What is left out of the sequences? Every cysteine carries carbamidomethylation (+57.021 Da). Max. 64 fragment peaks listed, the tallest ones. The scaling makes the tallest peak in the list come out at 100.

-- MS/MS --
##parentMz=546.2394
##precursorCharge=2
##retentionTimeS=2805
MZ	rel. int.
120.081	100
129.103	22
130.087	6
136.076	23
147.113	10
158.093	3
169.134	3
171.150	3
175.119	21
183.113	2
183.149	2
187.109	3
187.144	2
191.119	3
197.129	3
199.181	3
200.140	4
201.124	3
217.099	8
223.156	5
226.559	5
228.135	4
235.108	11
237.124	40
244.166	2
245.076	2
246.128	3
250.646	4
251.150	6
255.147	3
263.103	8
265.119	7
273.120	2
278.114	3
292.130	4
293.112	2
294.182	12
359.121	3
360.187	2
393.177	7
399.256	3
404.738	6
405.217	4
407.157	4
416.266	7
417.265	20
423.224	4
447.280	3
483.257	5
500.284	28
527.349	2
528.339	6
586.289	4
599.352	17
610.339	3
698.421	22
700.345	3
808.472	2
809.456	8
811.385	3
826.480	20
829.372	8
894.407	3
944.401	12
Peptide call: FDENYEFK
Match confidence: 99%
Runners-up: none
Chemical formula: C51H66N10O17
Monoisotopic mass: 1090.4607 Da
Mass error: +3.2 ppm
Bonds covered: 6 of 7
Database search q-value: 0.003
Source protein: Transketolase (Ferpe_1960, H9UER5)
Protein positions: 485-492
Species: Fervidobacterium pennivorans
Measured neutral mass: 1090.464 Da
Order not fixed by the main ion series: E3-N4
Marked peaks: 147.113 (y1 +K), 294.182 (y2 +F), 423.224 (y3 +E), 586.289 (y4 +Y), 829.372 (y6 +EN), 944.401 (y7 +D), 263.103 (b2 +FD), 129.103 (y1-H2O), 130.087 (y1-NH3), 405.217 (y3-H2O), 235.108 (a2), 359.121 (int. DEN), 407.157 (int. ENY), 120.081 (Imm-F), 136.076 (Imm-Y)

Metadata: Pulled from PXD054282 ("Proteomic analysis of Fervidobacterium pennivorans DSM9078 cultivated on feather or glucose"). The sample was obtained from Fervidobacterium pennivorans DSM 9078. Recorded for this sample: strain: DSM 9078; genome: CP003260. The enzyme used for digestion was trypsin. Data were collected on Orbitrap Exploris 480.